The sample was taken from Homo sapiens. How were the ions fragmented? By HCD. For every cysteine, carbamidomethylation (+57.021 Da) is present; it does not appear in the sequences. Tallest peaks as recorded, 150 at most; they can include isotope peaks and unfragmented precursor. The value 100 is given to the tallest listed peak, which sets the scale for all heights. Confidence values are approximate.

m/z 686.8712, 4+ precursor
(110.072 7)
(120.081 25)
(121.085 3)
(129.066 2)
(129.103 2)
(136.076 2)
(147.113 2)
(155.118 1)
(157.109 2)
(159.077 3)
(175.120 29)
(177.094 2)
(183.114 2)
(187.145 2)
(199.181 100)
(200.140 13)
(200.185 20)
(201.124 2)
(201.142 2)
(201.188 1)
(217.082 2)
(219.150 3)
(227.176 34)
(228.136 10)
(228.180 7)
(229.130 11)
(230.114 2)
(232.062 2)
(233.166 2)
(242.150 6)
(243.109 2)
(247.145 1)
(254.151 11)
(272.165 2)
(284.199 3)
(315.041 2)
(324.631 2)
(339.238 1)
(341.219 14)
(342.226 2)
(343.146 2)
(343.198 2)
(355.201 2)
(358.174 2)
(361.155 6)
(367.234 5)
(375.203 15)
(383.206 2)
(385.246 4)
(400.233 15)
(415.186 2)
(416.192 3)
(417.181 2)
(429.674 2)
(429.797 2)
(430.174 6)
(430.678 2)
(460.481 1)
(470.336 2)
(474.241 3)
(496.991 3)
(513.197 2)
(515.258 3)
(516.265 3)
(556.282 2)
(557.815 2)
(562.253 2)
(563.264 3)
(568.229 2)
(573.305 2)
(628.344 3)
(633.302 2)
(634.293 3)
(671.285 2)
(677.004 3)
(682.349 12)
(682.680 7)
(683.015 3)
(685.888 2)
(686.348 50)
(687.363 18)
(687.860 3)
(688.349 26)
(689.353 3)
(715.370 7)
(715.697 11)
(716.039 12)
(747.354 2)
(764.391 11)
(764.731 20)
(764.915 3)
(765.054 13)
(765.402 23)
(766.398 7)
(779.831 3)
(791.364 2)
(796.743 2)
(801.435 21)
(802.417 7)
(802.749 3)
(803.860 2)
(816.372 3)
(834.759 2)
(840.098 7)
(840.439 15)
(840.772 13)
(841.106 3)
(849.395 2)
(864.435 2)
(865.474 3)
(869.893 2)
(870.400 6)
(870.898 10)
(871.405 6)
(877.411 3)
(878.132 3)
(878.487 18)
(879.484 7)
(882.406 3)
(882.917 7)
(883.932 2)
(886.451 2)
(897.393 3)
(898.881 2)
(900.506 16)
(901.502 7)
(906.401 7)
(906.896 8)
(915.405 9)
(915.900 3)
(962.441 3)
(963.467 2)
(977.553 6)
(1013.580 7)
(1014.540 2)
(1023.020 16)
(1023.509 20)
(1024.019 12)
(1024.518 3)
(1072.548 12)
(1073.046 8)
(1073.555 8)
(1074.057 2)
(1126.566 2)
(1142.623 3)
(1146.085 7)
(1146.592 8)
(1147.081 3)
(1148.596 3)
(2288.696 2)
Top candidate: LINLFVGTDDKNSVNHVIHIDQPR
Reliability: high
Mass error: +5.5 ppm
Protein match: Neprilysin (MME, P08473)
Observed mass: 2743.456 Da
Ion assignments: a2 199.18; b2 227.18; y1 175.12; immonium F 120.08; y6 765.40; a2 13C 200.19; y20^3 13C 764.73; y7 878.49; y18^2 1023.02; y3 400.23; y22^3 13C 840.44; internal NLF 375.20; b3 341.22; y22^3 13C2 840.77; internal IN-CO 200.14; y18^3 682.35; y19^2 1072.55; y20^3 764.39; internal IN 228.14; y19^2 13C2 1073.56; y19^2 13C 1073.05; y20^2 13C 1146.59; immonium H 110.07; y18^3 13C 682.68; b2 13C 228.18; y7 13C 879.48; y6 13C 766.40; y22^3 840.10; y19^3 715.37; y20^2 1146.09; y8 977.55; y4 515.26; internal FV-CO 219.15; y22^3 13C3 841.11; y18^3 13C2 683.02; immonium F 13C 121.09; internal GT 159.08; y5 628.34; y19^2 13C3 1074.06; y6^2 383.21; internal TD 217.08; internal DKN 358.17; y9^2 557.82; b3 13C 342.23; y1-H2O 157.11; internal IN-CO 13C 201.14; a2 13C2 201.19; internal FV 247.15